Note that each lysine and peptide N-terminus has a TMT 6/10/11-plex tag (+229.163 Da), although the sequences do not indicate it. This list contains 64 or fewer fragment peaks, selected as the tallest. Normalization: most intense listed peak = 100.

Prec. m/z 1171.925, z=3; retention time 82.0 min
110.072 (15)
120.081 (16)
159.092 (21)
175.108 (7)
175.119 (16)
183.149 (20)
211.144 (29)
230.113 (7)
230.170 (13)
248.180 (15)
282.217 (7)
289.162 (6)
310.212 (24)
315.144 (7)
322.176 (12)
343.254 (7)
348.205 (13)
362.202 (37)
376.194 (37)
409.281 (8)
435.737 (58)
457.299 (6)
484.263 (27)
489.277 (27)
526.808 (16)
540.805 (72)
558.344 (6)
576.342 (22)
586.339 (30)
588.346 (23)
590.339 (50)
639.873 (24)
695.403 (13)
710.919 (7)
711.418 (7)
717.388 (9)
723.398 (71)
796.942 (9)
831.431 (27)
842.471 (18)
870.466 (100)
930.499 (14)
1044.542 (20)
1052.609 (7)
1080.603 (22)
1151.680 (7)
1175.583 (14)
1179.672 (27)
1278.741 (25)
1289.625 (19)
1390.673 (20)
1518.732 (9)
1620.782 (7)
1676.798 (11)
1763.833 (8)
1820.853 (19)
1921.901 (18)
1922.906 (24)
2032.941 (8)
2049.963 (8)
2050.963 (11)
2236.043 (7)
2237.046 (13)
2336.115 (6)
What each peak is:
immonium H	110.072
immonium F	120.081
immonium W	159.092
y1	175.119
PL-CO internal	183.149
PL internal	211.144
QT internal	230.113
intact tag	230.170
y2	289.162
PLV internal	310.212
WQ internal	315.144
b1	343.254
b4++	362.202
y3	376.194
PLVV internal	409.281
b5++	435.737
b2	457.299
b6++	484.263
y4	489.277
b7++	540.805
a3	558.344
b3	586.339
y5	588.346
b8++	590.339
b9++	639.873
a4	695.403
y6	717.388
b4	723.398
b11++	796.942
y7	831.431
a5	842.471
b5	870.466
y8	930.499
y9	1044.542
a7	1052.609
b7	1080.603
a8	1151.680
y10	1175.583
b8	1179.672
b9	1278.741
y11	1289.625
y12	1390.673
y13	1518.732
y15	1676.798
y16	1763.833
y17	1820.853
y18	1921.901
y18 iso1	1922.906
y19-NH3	2032.941
y19	2049.963
y19 iso1	2050.963
y20	2236.043
y20 iso1	2237.046
Match: LNEHFPLVVWQTGSGTQTNMNVNEVISNR
Probability: 99%
Chemical formula: C150[13C]4H242N43[15N]O48S; Theoretical neutral mass: 3512.7673 Da; Intensity explained: 91%; Bonds covered: 27 of 28; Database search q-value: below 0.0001; Measured neutral mass: 3512.753 Da

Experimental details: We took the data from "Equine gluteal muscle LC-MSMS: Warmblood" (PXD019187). The sample derives from Equus caballus. Sample details: strain: Warmblood; material: gluteus medius muscle; mixed groups: myofibrillar myopathy and control horses in one TMT10 set; extract: RIPA buffer protein extract, tryptic peptides. Protease for the digest: trypsin. Instrument of acquisition: Q Exactive HF.